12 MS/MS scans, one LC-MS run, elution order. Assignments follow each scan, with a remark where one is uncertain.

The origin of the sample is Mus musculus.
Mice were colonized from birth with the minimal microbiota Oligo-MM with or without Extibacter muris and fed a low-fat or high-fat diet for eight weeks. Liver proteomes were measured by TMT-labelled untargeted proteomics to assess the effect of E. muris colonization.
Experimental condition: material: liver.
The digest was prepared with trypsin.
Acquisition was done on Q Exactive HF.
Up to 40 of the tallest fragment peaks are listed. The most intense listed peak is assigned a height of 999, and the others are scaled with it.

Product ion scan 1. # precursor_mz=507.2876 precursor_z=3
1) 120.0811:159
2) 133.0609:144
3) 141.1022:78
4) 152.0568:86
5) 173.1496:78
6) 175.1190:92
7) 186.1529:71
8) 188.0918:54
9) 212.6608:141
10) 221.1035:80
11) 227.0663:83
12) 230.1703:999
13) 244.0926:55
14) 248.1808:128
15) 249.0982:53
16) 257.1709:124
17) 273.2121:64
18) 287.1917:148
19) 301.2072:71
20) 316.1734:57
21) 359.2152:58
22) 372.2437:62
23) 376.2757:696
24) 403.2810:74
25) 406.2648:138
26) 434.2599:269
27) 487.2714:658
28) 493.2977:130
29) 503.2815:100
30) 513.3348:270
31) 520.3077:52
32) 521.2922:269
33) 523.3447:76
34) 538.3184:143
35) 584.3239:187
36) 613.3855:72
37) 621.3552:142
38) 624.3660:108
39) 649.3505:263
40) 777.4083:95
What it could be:
  (tmt)-GFSQQTQHK(tmt) selected as M+1 - firm
Molecular formula: C61[13C]8H109N17[15N]2O19
Observed mass: 1518.841 Da (M+1 peak)
Peak labels: 120.0811 = F immonium, 230.1703 = cleaved tag, 257.1709 = y2²⁺, 287.1917 = b1, 376.2757 = y1, 406.2648 = a2, 434.2599 = b2, 493.2977 = a3, 503.2815 = b3-H2O, 513.3348 = y2, 521.2922 = b3, 621.3552 = a4, 624.3660 = y3-NH3, 649.3505 = b4, 777.4083 = b5

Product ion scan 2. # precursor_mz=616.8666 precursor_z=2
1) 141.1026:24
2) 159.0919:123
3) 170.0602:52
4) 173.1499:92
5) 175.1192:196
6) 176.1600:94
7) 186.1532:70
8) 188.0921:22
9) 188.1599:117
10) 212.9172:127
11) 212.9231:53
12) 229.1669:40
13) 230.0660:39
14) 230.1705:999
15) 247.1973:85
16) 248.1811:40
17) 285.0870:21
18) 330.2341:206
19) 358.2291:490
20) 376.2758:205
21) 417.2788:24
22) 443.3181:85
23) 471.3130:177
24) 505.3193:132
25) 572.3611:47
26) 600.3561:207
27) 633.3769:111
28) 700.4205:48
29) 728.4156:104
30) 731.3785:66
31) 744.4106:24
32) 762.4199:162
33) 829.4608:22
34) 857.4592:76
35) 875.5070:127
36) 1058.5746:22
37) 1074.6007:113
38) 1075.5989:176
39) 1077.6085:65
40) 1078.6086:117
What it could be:
  (tmt)-QLEGAEK(tmt) - firm
Molecular formula: C48[13C]8H95N11[15N]2O17
Protein: CAP-Gly domain-containing linker protein 1 (Clip1, Q922J3)
Residues: 749-755
Protein's organism: Mus musculus
Observed mass: 1231.719 Da
Peak labels: 230.1705 = cleaved tag, 330.2341 = a1, 358.2291 = b1, 376.2758 = y1, 443.3181 = a2, 471.3130 = b2, 505.3193 = y2, 572.3611 = a3, 600.3561 = b3, 633.3769 = y4, 700.4205 = a5, 728.4156 = b5, 744.4106 = y5-H2O, 762.4199 = y5, 829.4608 = a6, 857.4592 = b6, 875.5070 = y6

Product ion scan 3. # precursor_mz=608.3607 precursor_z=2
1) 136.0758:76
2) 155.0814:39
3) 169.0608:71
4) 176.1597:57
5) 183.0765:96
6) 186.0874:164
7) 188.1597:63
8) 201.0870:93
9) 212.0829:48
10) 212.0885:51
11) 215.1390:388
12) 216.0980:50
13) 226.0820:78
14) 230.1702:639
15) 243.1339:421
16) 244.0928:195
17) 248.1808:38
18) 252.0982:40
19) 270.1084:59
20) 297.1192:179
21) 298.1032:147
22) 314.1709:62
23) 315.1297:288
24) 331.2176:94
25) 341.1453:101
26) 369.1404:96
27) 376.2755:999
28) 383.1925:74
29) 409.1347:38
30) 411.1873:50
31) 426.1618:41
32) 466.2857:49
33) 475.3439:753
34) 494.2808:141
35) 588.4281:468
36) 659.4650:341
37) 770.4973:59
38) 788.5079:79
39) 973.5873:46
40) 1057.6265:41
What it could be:
  IEANEALVK(tmt) - firm
Molecular formula: C51[13C]4H95N12[15N]O17
Protein: ATP synthase F(1) complex subunit delta, mitochondrial (Atp5f1d, Q9D3D9)
Residues: 157-165
Protein's organism: Mus musculus
Observed mass: 1214.707 Da
Peak labels: 183.0765 = int EA-H2O, 186.0874 = int AN, 201.0870 = int EA, 215.1390 = a2, 216.0980 = int NE-CO, 226.0820 = int NE-H2O, 230.1702 = cleaved tag, 243.1339 = b2, 244.0928 = int NE, 297.1192 = int EAN-H2O, 314.1709 = b3, 315.1297 = int EAN, 376.2755 = y1, 411.1873 = b4-NH3, 475.3439 = y2, 588.4281 = y3, 659.4650 = y4, 770.4973 = y5-H2O, 788.5079 = y5, 973.5873 = y7

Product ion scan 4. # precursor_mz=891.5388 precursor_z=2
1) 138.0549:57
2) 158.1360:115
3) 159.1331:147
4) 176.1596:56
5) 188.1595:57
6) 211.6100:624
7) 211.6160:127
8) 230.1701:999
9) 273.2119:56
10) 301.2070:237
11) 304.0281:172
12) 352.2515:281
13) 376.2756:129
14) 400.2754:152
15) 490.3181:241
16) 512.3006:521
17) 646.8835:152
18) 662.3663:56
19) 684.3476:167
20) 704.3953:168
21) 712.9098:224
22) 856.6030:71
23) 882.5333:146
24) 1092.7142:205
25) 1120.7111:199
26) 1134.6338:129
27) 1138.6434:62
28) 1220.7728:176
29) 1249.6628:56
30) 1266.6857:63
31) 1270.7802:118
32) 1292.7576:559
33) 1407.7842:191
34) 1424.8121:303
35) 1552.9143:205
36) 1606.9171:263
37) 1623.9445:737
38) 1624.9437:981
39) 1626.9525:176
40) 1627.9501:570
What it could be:
  (tmt)-AVVK(tmt)LEGDNK(tmt) and a sodium ion in place of a proton (+21.982 Da), position not fixed by the fragments - good
Protein: Fatty acid-binding protein, liver (Fabp1, P12710)
Residues: 81-90
Protein's organism: Mus musculus
Observed mass: 1781.063 Da
Peak labels: 230.1701 = cleaved tag, 273.2119 = a1, 301.2070 = b1, 376.2756 = y1, 400.2754 = b2, 490.3181 = y2, 646.8835 = b8²⁺, 662.3663 = y4, 856.6030 = b4, 882.5333 = parent-H2O²⁺, 1092.7142 = a6, 1120.7111 = b6, 1292.7576 = b8

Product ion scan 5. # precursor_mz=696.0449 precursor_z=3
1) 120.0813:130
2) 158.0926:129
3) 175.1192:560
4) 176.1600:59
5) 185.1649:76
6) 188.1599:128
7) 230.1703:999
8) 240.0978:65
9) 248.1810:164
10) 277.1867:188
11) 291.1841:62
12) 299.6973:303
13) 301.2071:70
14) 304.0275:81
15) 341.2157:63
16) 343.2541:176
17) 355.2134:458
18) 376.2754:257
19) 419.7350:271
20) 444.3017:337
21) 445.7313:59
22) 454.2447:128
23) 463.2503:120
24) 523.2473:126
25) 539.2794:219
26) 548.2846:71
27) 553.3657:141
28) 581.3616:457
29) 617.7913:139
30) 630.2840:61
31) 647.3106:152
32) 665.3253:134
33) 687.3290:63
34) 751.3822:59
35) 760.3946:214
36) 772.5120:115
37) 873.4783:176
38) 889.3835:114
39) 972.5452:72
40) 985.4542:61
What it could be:
  (tmt)-ITHQESTSVLLQQSER selected as M+1 - firm
Molecular formula: C85[13C]4H150N25[15N]O31
Protein: Desmoglein-2 (Dsg2, O55111)
Residues: 551-566
Protein's organism: Mus musculus
Observed mass: 2085.113 Da (M+1 peak)
Peak labels: 158.0926 = y1-NH3, 175.1192 = y1, 230.1703 = cleaved tag, 291.1841 = b3²⁺, 343.2541 = b1, 355.2134 = b4²⁺, 419.7350 = b5²⁺, 444.3017 = b2, 454.2447 = b6-H2O²⁺, 463.2503 = b6²⁺, 548.2846 = b8-H2O²⁺, 553.3657 = a3, 581.3616 = b3, 630.2840 = y5-NH3, 647.3106 = y5, 760.3946 = y6, 873.4783 = y7, 972.5452 = y8

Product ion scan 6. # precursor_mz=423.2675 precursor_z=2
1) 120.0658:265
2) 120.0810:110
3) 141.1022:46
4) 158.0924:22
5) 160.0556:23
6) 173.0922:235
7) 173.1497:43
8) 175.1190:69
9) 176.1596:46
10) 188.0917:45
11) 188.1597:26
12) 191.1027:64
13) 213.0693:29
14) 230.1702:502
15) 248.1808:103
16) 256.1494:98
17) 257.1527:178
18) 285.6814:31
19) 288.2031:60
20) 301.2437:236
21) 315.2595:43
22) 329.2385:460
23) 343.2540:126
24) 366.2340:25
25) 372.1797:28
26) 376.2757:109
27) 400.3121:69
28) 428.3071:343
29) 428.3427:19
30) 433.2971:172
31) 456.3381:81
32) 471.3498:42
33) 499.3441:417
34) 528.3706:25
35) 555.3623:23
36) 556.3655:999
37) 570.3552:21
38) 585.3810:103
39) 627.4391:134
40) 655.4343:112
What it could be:
  (tmt)-VVAGVAT - firm
Molecular formula: C35[13C]4H69N8[15N]O11
Observed mass: 844.520 Da
Peak labels: 120.0658 = y1, 173.0922 = y2-H2O, 191.1027 = y2, 230.1702 = cleaved tag, 301.2437 = a1, 329.2385 = b1, 400.3121 = a2, 428.3071 = b2, 471.3498 = a3, 499.3441 = b3, 528.3706 = a4, 556.3655 = b4, 627.4391 = a5, 655.4343 = b5

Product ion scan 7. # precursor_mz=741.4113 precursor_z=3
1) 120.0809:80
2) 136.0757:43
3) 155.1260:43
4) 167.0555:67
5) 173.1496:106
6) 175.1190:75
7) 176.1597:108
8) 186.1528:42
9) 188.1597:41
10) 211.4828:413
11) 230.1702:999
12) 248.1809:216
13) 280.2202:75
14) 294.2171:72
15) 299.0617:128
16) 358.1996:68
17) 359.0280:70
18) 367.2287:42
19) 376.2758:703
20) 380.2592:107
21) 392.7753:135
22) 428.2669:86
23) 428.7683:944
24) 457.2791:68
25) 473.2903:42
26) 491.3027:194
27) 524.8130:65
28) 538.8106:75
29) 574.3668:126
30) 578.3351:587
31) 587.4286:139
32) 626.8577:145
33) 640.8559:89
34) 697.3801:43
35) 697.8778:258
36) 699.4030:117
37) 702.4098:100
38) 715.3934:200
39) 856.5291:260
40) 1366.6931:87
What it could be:
  (tmt)-K(tmt)GPN(deam)GYGFNLHSDK(tmt) - firm
Molecular formula: C92[13C]12H159N22[15N]3O28
Protein: Na(+)/H(+) exchange regulatory cofactor NHE-RF1 (Nherf1, P70441)
Residues: 154-167
Protein's organism: Mus musculus
Observed mass: 2221.212 Da
Peak labels: 120.0809 = F immonium, 136.0757 = Y immonium, 230.1702 = cleaved tag, 294.2171 = b1²⁺, 358.1996 = y4²⁺, 376.2758 = y1, 428.7683 = b4²⁺, 457.2791 = b5²⁺, 473.2903 = y2-H2O, 491.3027 = y2, 538.8106 = b6²⁺, 578.3351 = y3, 587.4286 = b1, 640.8559 = b8²⁺, 697.3801 = y4-H2O, 697.8778 = b9²⁺, 715.3934 = y4, 856.5291 = b4, 1366.6931 = y10

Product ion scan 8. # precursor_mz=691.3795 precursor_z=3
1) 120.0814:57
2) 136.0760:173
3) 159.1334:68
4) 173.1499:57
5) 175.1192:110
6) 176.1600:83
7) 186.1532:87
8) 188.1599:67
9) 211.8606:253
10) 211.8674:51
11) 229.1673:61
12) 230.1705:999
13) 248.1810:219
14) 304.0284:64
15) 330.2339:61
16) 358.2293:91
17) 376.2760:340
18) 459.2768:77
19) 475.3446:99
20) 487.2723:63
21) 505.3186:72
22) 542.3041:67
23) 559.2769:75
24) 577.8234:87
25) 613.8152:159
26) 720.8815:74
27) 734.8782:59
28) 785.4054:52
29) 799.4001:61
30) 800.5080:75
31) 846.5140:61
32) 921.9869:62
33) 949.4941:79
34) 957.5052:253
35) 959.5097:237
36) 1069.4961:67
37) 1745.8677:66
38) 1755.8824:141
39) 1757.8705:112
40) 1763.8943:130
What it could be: unknown
Observed mass: 2071.117 Da

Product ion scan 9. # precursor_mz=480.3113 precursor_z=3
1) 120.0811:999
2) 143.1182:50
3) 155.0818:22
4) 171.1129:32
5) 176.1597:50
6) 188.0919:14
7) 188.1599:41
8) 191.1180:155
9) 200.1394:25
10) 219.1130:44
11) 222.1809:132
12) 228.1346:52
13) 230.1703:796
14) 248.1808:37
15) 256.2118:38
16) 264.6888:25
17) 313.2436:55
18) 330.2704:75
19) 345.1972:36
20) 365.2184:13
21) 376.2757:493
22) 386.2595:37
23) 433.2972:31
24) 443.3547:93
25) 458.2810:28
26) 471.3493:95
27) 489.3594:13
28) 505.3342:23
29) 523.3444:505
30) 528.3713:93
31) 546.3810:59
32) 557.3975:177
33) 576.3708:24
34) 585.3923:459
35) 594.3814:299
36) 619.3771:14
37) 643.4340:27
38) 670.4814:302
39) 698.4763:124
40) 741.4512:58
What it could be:
  K(tmt)IGGIFAFK(tmt) - fair
  (tmt)-KIGGIFAFK(tmt) - speculative
Protein: Sterol carrier protein 2 (Scp2, P32020)
Residues: 454-462
Protein's organism: Mus musculus
Observed mass: 1437.912 Da
Peak labels for the first candidate: 120.0811 = F immonium, 143.1182 = int IG-CO, 171.1129 = int IG, 191.1180 = int FA-CO, 219.1130 = int FA, 228.1346 = int IGG, 230.1703 = cleaved tag, 264.6888 = b3²⁺, 330.2704 = a1, 376.2757 = y1, 443.3547 = a2, 471.3493 = b2, 505.3342 = y2-H2O, 523.3444 = y2, 528.3713 = b3, 557.3975 = a4, 576.3708 = y3-H2O, 585.3923 = b4, 594.3814 = y3, 670.4814 = a5, 698.4763 = b5, 741.4512 = y4

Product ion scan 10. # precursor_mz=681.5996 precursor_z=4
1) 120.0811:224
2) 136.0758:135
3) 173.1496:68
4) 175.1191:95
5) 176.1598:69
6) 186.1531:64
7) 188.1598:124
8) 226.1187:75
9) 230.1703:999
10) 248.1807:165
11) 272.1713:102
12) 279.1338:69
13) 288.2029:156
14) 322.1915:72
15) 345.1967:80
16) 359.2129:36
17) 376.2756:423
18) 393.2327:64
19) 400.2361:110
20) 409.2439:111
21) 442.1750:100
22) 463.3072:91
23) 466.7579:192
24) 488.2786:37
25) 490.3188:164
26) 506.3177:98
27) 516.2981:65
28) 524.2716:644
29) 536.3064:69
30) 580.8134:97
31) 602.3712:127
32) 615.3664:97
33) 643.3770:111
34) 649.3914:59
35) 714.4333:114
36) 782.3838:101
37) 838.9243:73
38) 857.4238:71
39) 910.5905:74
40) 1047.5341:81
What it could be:
  (tmt)-DK(tmt)DDDLPQFTSAGESFNK(tmt) + a sodium ion in place of a proton (+21.982 Da) (site open) - tentative
Observed mass: 2722.369 Da
Peak labels: 120.0811 = F immonium, 226.1187 = int PQ, 230.1703 = cleaved tag, 345.1967 = b1, 376.2756 = y1, 400.2361 = b3-H2O²⁺, 409.2439 = b3²⁺, 466.7579 = b4²⁺, 490.3188 = y2, 524.2716 = b5²⁺, 580.8134 = b6²⁺, 782.3838 = y12²⁺, 838.9243 = y13²⁺, 1047.5341 = b5

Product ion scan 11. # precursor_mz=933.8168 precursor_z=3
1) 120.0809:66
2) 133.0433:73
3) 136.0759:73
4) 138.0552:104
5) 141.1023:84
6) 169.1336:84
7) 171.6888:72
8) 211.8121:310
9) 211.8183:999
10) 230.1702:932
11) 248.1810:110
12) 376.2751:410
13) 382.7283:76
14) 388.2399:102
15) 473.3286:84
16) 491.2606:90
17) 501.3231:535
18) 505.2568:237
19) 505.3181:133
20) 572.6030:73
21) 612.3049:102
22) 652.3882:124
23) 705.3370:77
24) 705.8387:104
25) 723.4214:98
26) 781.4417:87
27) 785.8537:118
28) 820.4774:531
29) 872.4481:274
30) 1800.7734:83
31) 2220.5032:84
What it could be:
  (tmt)-GTLPNC(cam)HVDGEC(cam)PVLVPAFEK(tmt) selected as M+2 - firm
Molecular formula: C118[13C]8H199N29[15N]2O36S2
Protein: Microtubule-associated tumor suppressor 1 homolog (Mtus1, Q5HZI1)
Residues: 333-353
Protein's organism: Mus musculus
Observed mass: 2798.429 Da (M+2 peak)
Peak labels: 120.0809 = F immonium, 133.0433 = C(cam) immonium, 230.1702 = cleaved tag, 376.2751 = y1, 388.2399 = b2, 473.3286 = a3, 501.3231 = b3, 505.2568 = b7²⁺, 505.3181 = y2, 612.3049 = b9²⁺, 652.3882 = y3, 705.3370 = b11²⁺, 705.8387 = b11²⁺ iso1, 723.4214 = y4, 820.4774 = y5, 872.4481 = b6

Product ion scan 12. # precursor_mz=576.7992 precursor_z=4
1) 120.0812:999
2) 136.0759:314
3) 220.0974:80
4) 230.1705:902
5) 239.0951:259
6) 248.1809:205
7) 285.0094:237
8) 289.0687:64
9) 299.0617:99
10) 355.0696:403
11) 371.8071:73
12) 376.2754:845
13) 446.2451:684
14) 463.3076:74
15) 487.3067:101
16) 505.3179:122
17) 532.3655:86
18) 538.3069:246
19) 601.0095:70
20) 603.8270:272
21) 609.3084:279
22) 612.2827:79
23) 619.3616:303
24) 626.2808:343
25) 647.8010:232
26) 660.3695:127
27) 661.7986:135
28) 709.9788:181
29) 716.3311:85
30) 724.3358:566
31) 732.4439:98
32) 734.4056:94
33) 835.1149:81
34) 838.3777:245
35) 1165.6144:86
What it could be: no confident match
Observed mass: 2303.168 Da